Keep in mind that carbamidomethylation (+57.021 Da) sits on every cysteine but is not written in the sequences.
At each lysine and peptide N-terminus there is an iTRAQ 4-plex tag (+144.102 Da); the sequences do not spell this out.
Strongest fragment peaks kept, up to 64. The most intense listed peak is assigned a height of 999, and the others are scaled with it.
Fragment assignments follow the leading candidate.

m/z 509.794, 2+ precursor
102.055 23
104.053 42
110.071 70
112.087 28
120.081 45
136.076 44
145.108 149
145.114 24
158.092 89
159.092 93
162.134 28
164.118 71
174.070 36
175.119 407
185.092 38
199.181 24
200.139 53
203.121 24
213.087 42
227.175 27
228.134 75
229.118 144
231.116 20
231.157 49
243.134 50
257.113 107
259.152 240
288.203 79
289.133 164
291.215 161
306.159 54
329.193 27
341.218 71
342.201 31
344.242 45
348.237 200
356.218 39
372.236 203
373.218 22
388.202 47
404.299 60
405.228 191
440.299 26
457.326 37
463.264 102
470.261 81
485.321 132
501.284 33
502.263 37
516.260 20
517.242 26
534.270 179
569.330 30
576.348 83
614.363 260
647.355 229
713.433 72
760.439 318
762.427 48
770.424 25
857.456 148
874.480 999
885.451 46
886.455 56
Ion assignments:
175.119	y1 +R
306.159	y2 +M
405.228	y3 +V
534.270	y4 +E
647.355	y5 +I
760.439	y6 +L
259.152	b1 +N
372.236	b2 +L
485.321	b3 +I
614.363	b4 +E
713.433	b5 +V
158.092	y1-NH3
289.133	y2-NH3
388.202	y3-NH3
516.260	y4-H2O
517.242	y4-NH3
231.157	a1
344.242	a2
457.326	a3
501.284	parent-NH3(2+)
199.181	int. LI-CO
203.121	int. VM-CO
227.175	int. LI
229.118	int. EV
231.116	int. VM
243.134	int. IE
342.201	int. IEV
356.218	int. LIE
102.055	E immonium
104.053	M immonium
112.087	R-NH3 immonium
145.108	cleaved tag
Best match: NLIEVMR
Assignment confidence: firm, 99%
Modified residues: only the fixed ones
Backbone bonds with an ion: 6 of 6
Protein match: Sorting and assembly machinery component 50 homolog (Samm50, Q8BGH2)
Neutral mass: 1017.573 Da

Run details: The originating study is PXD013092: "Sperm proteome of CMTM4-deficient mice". The sample comes from Mus musculus. Cmtm4 knockout mice made by CRISPR-Cas9 show male infertility. Sperm proteins from pooled knockout and wild-type mice were compared by iTRAQ-labelled quantitative proteomics. The sample: material: sperm; itraq mix: Cmtm4 knockout and wild type. Digestion of the proteins employed trypsin. Which instrument? Q Exactive.